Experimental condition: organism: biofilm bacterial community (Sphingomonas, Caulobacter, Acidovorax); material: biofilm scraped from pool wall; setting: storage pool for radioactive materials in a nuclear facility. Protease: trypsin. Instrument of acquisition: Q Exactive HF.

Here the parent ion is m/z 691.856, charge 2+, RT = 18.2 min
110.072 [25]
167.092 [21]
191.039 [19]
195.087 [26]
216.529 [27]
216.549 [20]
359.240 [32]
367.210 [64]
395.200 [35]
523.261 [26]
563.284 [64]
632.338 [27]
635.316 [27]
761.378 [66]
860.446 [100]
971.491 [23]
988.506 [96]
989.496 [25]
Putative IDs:
1. ISGHQVETGDALR (0.99)
Molecular formula: C57H95N19O21
Share of listed intensity explained: 84%
Cleavages seen: 7 of 12
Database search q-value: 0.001
Fragment matches: y8 = 860.446, y9 = 988.506, y7 = 761.378, y10²⁺ = 563.284, a4 = 367.210, b4 = 395.200, y3 = 359.240, y6 = 632.338, y12²⁺ = 635.316, int. GH = 195.087, b5 = 523.261, Imm-H = 110.072, int. GH-CO = 167.092